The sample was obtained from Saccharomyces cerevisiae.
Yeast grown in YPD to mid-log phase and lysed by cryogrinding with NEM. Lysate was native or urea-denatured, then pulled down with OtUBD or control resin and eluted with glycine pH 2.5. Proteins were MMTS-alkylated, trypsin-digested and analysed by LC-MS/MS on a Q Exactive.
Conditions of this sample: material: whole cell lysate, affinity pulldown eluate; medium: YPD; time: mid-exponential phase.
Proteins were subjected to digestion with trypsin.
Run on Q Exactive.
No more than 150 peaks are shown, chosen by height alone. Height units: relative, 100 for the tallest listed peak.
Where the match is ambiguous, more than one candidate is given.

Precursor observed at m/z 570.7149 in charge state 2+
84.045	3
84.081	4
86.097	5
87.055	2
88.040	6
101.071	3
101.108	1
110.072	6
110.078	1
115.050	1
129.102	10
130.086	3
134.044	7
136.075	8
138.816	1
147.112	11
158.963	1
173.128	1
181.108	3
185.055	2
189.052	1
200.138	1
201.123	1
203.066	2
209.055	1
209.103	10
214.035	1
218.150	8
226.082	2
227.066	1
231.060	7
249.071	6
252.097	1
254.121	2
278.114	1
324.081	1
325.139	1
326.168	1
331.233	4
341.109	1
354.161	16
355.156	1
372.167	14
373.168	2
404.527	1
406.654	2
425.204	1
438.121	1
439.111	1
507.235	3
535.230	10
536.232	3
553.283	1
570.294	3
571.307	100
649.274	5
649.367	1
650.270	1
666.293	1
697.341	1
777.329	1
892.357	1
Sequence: HAYYNQDDD
P(correct): 99%
Chemical formula: C48H61N13O20 | Mass error: -0.3 ppm | Matched intensity: 34% | Bonds covered: 7 of 8 | From protein: Protein SLA2 (SLA2, P33338) | Location: 960-968 | Species: Saccharomyces cerevisiae | Order taken from the database: H1-A2
Labelled peaks: 372.167 [b3], 209.103 [b2], 535.230 [b4], 136.075 [immonium Y], 231.060 [y2-H2O], 134.044 [y1], 88.040 [immonium D], 110.072 [immonium H], 249.071 [y2], 649.274 [b5], 101.071 [immonium Q], 84.045 [immonium Q-NH3], 507.235 [a4], 536.232 [b4 13C], 181.108 [a2], 87.055 [immonium N], 373.168 [b3 13C], 892.357 [b7], 325.139 [b5^2], 777.329 [b6], 278.114 [int. YN]